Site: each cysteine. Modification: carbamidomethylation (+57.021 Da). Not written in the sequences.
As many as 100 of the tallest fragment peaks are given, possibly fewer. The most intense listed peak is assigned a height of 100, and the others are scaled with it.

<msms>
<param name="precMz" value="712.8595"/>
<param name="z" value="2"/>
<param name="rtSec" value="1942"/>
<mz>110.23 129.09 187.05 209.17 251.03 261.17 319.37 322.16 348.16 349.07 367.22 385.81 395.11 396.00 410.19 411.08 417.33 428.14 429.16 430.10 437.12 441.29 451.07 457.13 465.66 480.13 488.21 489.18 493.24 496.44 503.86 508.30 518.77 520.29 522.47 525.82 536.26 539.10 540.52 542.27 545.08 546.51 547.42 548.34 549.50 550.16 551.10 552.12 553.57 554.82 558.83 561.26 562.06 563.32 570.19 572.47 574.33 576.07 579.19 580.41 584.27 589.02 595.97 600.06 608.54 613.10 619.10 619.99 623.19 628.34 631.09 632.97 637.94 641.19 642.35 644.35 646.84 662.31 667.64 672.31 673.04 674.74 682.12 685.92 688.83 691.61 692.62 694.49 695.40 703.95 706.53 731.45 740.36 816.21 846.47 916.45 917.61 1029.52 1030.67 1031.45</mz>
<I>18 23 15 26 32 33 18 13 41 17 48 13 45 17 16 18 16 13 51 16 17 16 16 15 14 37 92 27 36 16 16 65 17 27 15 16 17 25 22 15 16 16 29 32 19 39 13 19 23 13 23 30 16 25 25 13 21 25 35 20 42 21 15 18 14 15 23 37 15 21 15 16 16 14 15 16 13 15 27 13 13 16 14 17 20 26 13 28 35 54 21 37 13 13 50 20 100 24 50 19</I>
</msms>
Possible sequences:
1) ADAHLAN(+0.98)GLNVSGGK 98%
Modified residues: deamidation on N7
Molecular formula: C59H97N19O22
Backbone bonds with an ion: 8 of 14
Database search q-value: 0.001
Precursor neutral mass: 1423.704 Da
Order not fixed by the main ion series: A1-D2, G8-V11, G13-K15
Peak annotations:
| m/z | ion |
|---|---|
| 261.17 | y3+ |
| 348.16 | y4+ |
| 731.45 | y8+ |
| 846.47 | y9+ |
| 917.61 | y10+ |
| 1030.67 | y11+ |
| 584.27 | y12++ |
| 619.99 | y13++ |
| 187.05 | b2+ |
| 395.11 | b4+ |
| 508.30 | b5+ |
| 579.19 | b6+ |
| 694.49 | b7+ |
| 129.09 | y1-H2O+ |
| 561.26 | y6+ or b6-H2O+ |
| 703.95 | p-H2O++ |
| 110.23 | imm. H |
| 396.00 | b4+ iso1 |

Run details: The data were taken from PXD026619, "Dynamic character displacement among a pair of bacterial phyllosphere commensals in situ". Species listed for the study: Rhizobium sp. Leaf68 and Sphingomonas sp. Leaf257. Cleavage enzyme: trypsin. Spectra from Orbitrap Fusion, fragmentation method HCD. Fragment masses are of low resolution, good to about 0.5 m/z.